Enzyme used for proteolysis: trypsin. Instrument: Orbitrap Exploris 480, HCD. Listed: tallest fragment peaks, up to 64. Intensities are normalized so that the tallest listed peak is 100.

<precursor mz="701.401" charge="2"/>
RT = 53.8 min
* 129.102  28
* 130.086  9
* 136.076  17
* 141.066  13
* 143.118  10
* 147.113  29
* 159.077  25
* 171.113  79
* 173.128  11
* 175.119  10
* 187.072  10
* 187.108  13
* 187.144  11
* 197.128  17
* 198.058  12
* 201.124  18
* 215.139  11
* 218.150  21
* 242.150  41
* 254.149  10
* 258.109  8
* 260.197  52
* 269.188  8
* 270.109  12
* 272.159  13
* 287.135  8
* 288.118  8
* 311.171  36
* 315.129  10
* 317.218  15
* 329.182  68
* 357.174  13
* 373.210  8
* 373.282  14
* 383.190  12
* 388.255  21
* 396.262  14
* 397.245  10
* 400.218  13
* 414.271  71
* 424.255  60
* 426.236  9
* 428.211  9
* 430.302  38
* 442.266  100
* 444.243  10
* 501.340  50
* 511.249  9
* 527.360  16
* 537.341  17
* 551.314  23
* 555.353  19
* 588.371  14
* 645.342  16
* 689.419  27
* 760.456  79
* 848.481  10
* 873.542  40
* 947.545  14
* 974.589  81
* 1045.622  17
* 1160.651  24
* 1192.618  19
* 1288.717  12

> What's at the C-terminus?
Lysine (K)

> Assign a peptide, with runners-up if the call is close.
{"LGAN(+0.98)ATIATSIAVAK": 0.99}

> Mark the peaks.
129.102 -> y1-H2O; 130.086 -> y1-NH3; 143.118 -> a2; 147.113 -> y1; 159.077 -> int(AN(+0.98)-CO); 171.113 -> b2; 187.072 -> int(AN(+0.98)); 187.144 -> int(TI-CO); 197.128 -> int(TI-H2O); 201.124 -> y2-NH3; 215.139 -> int(TI); 218.150 -> y2; 242.150 -> b3; 254.149 -> int(SIA-H2O); 258.109 -> int(AN(+0.98)A); 270.109 -> int(N(+0.98)AT-H2O); 272.159 -> int(SIA); 288.118 -> int(N(+0.98)AT); 315.129 -> int(GAN(+0.98)A); 317.218 -> y3; 329.182 -> a4; 357.174 -> b4; 373.210 -> int(IATS); 388.255 -> y4; 400.218 -> a5; 428.211 -> b5; 501.340 -> y5; 511.249 -> b6-H2O; 588.371 -> y6; 689.419 -> y7; 760.456 -> y8; 873.542 -> y9; 974.589 -> y10; 1045.622 -> y11; 1160.651 -> y12; 1288.717 -> y14

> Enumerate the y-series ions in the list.
y1, y2, y3, y4, y5, y6, y7, y8, y9, y10, y11, y12 and y14.